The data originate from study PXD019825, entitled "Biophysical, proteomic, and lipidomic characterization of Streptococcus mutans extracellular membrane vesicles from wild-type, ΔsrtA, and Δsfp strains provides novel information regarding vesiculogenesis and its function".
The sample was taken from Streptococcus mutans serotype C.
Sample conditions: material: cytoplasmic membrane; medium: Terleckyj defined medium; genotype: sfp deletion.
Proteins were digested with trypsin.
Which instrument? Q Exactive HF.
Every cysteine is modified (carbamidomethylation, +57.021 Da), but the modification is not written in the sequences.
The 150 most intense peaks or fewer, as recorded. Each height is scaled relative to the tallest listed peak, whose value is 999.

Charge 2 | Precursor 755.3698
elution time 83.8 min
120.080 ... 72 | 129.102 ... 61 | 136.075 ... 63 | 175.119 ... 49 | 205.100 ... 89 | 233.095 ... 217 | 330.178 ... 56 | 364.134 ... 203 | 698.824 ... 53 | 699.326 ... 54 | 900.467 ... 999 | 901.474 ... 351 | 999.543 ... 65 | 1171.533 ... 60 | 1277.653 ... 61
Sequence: TMMFVPGANAAMLR
Reliability: 0.90
Modifications: none | Formula: C65H108N18O17S3 | Calculated mass: 1508.7302 Da | Backbone bonds with an ion: 5 of 13 | Species: Streptococcus mutans
Annotation:
| m/z | ion |
|---|---|
| 175.119 | y1+ |
| 900.467 | y9+ |
| 999.543 | y10+ |
| 1277.653 | y12+ |
| 233.095 | b2+ |
| 364.134 | b3+ |
| 205.100 | a2+ |
| 120.080 | Imm-F |
| 901.474 | y9+ M+1 |